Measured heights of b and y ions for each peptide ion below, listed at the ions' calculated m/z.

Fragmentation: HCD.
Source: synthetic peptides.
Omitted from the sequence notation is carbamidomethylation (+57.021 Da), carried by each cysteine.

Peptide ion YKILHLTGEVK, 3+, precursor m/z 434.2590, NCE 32
147.113(999) <y1>
246.181(576) <y2>
292.166(169) <b2>
328.200(185) <b5²⁺>
392.222(746) <y7²⁺>
432.245(297) <y4>
448.764(283) <y8²⁺>
505.306(238) <y9²⁺>
533.293(656) <y5>
569.353(275) <y10²⁺>
646.377(490) <y6>
655.393(150) <b5>
783.436(238) <y7>
896.520(227) <y8>

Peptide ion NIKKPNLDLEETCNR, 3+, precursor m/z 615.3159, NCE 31
175.119(64) <y1>
225.100(12) <y3²⁺>
228.134(225) <b2>
275.624(54) <y4²⁺>
289.162(75) <y2>
340.145(15) <y5²⁺>
348.214(14) <b6²⁺>
356.229(13) <b3>
404.666(16) <y6²⁺>
404.756(48) <b7²⁺>
449.193(199) <y3>
461.208(27) <y7²⁺>
462.269(359) <b8²⁺>
484.324(38) <b4>
518.811(67) <b9²⁺>
550.240(564) <y4>
581.377(127) <b5>
583.332(91) <b10²⁺>
647.854(56) <b11²⁺>
679.283(902) <y5>
680.812(204) <y11²⁺>
695.420(32) <b6>
698.378(24) <b12²⁺>
744.859(254) <y12²⁺>
808.325(999) <y6>
808.504(44) <b7>
808.907(682) <y13²⁺>
865.449(49) <y14²⁺>
921.409(507) <y7>
1036.436(303) <y8>
1149.521(50) <y9>
1165.658(11) <b10>
1263.563(23) <y10>
1294.700(7) <b11>
1360.616(175) <y11>

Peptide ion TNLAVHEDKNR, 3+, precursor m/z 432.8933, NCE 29
175.119(176) <y1>
216.098(294) <b2>
399.696(999) <y6²⁺>
417.257(80) <y3>
449.230(431) <y7²⁺>
484.749(478) <y8²⁺>
532.284(200) <y4>
541.291(535) <y9²⁺>
598.313(171) <y10²⁺>
661.326(367) <y5>
798.385(311) <y6>

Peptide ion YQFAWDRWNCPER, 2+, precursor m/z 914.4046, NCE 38
175.119(708) <y1>
292.129(999) <b2>
401.214(222) <y3>
439.198(244) <b3>
509.238(855) <y7²⁺>
510.235(54) <b4>
561.245(133) <y4>
566.751(47) <y8²⁺>
675.288(163) <y5>
695.309(57) <y10²⁺>
768.844(63) <y11²⁺>
832.873(74) <y12²⁺>
861.367(286) <y6>
967.442(110) <b7>
1017.468(47) <y7>
1267.564(77) <b9>
1318.575(30) <y9>
1427.595(53) <b10>
1653.690(93) <b12>

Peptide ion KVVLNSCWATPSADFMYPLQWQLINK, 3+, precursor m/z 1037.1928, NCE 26
147.113(99) <y1>
261.156(314) <y2>
374.240(128) <y3>
440.323(53) <b4>
487.324(132) <y4>
570.332(357) <y9²⁺>
615.382(87) <y5>
651.864(261) <y10²⁺>
765.375(83) <b14²⁺>
801.462(262) <y6>
838.909(117) <b15²⁺>
929.520(205) <y7>
975.993(97) <y16²⁺>
987.508(125) <b8>
1026.517(68) <y17²⁺>
1042.604(99) <y8>
1058.545(141) <b9>
1139.657(999) <y9>
1159.593(490) <b10>
1302.720(339) <y10>
1433.761(160) <y11>
1529.742(70) <b14>

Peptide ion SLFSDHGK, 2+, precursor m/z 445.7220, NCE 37
147.113(54) <y1>
201.123(373) <b2>
204.134(301) <y2>
272.130(8) <y5²⁺>
341.193(999) <y3>
345.664(68) <y6²⁺>
348.192(7) <b3>
402.206(9) <y7²⁺>
456.220(202) <y4>
543.252(628) <y5>
690.321(824) <y6>
803.405(15) <y7>

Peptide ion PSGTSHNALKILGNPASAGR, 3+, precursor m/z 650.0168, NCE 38
175.119(382) <y1>
185.092(205) <b2>
303.178(143) <y3>
341.151(312) <b7²⁺>
376.670(212) <b8²⁺>
390.210(141) <y4>
461.247(166) <y5>
553.801(70) <b11²⁺>
558.299(973) <y6>
567.252(78) <b6>
672.342(219) <y7>
695.875(74) <b14²⁺>
729.364(999) <y8>
752.332(93) <b8>
842.448(807) <y9>
865.416(360) <b9>
925.995(65) <y19²⁺>
955.532(389) <y10>
1083.627(143) <y11>
1196.711(81) <y12>

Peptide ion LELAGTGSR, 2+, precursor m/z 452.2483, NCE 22
175.119(48) <y1>
243.134(888) <b2>
319.172(50) <y3>
331.185(126) <y7²⁺>
356.218(220) <b3>
420.220(148) <y4>
427.255(99) <b4>
477.242(385) <y5>
548.279(620) <y6>
661.363(999) <y7>
790.405(115) <y8>

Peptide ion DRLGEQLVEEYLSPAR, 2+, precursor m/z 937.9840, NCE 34
175.119(244) <y1>
246.156(10) <y2>
272.135(94) <b2>
343.209(134) <y3>
385.219(16) <b3>
430.241(114) <y4>
442.241(18) <b4>
456.251(35) <b8²⁺>
520.772(20) <b9²⁺>
543.325(46) <y5>
571.283(121) <b5>
585.293(27) <b10²⁺>
666.825(8) <b11²⁺>
699.342(34) <b6>
706.388(200) <y6>
766.883(6) <b13²⁺>
812.426(50) <b7>
835.431(177) <y7>
850.928(6) <b15²⁺>
880.471(999) <y15²⁺>
911.495(64) <b8>
964.473(177) <y8>
1040.537(102) <b9>
1063.542(160) <y9>
1169.580(157) <b10>
1176.626(120) <y10>
1304.684(138) <y11>
1332.643(77) <b11>
1433.727(27) <y12>
1445.727(50) <b12>
1490.749(104) <y13>
1532.759(81) <b13>
1603.833(90) <y14>
1700.849(36) <b15>

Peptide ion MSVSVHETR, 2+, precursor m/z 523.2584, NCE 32
175.119(77) <y1>
219.080(356) <b2>
271.638(167) <y4²⁺>
276.167(286) <y2>
318.148(59) <b3>
321.172(90) <y5²⁺>
364.688(319) <y6²⁺>
405.209(185) <y3>
414.222(382) <y7²⁺>
457.738(419) <y8²⁺>
504.249(8) <b5>
542.268(708) <y4>
641.337(302) <y5>
728.369(999) <y6>
770.350(38) <b7>
827.437(336) <y7>
871.398(6) <b8>
914.469(415) <y8>

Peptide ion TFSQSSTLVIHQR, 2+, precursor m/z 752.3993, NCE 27
249.123(203) <b2>
440.236(455) <y3>
553.320(534) <y4>
628.341(999) <y11²⁺>
765.473(153) <y6>
866.521(244) <y7>
953.553(239) <y8>
1040.585(550) <y9>
1255.675(143) <y11>

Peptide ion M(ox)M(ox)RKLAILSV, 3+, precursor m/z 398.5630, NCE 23
118.086(880) <y1>
205.118(847) <y2>
295.078(43) <b2>
346.683(39) <b5²⁺>
382.201(75) <b6²⁺>
438.743(999) <b7²⁺>
495.285(919) <b8²⁺>
538.801(721) <b9²⁺>
692.358(47) <b5>
763.395(57) <b6>
876.479(79) <b7>

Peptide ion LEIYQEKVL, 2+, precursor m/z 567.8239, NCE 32
132.102(112) <y1>
231.170(61) <y2>
243.134(999) <b2>
356.218(128) <b3>
359.265(134) <y3>
390.219(18) <y6²⁺>
446.761(14) <y7²⁺>
488.308(108) <y4>
519.281(21) <b4>
616.366(124) <y5>
647.340(24) <b5>
776.383(53) <b6>
779.430(269) <y6>
892.514(177) <y7>
904.477(32) <b7>
1003.546(78) <b8>
1021.556(72) <y8>

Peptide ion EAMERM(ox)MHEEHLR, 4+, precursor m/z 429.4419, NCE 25
175.119(310) <y1>
201.087(65) <b2>
213.135(67) <y3²⁺>
277.656(80) <y4²⁺>
288.203(247) <y2>
342.177(62) <y5²⁺>
410.707(313) <y6²⁺>
418.866(436) <y9³⁺>
461.880(999) <y10³⁺>
476.227(70) <y7²⁺>
505.560(994) <y11³⁺>
529.239(342) <y12³⁺>
554.305(75) <y4>
683.347(140) <y5>